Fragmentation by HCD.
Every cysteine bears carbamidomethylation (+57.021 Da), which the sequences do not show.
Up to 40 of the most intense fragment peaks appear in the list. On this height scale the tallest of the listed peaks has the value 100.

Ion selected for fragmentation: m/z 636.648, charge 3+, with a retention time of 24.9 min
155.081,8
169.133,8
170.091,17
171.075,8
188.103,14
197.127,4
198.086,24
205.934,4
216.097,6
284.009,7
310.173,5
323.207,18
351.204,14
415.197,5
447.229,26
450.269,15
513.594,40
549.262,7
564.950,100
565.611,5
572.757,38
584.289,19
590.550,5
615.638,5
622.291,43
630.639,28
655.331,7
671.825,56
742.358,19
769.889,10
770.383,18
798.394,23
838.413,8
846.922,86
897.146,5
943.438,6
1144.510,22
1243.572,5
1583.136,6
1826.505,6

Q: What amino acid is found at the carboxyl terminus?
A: R = arginine.

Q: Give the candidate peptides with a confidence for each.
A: QSPGPVVVSNNSSAHGSQR (confident, 99%)

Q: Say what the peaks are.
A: 447.229 -> y4, 584.289 -> y5, 655.331 -> y6, 742.358 -> y7, 415.197 -> y8++, 943.438 -> y9, 1144.510 -> y11, 572.757 -> y11++, 1243.572 -> y12, 622.291 -> y12++, 671.825 -> y13++, 769.889 -> y15++, 798.394 -> y16++, 846.922 -> y17++, 564.950 -> y17+++, 216.097 -> b2, 838.413 -> y17-NH3++, 198.086 -> b2-H2O, 549.262 -> b6-NH3, 188.103 -> a2, 630.639 -> prec-H2O+++, 155.081 -> PG internal, 169.133 -> PV-CO internal, 197.127 -> PV internal, 351.204 -> PGPV internal, 450.269 -> PGPVV internal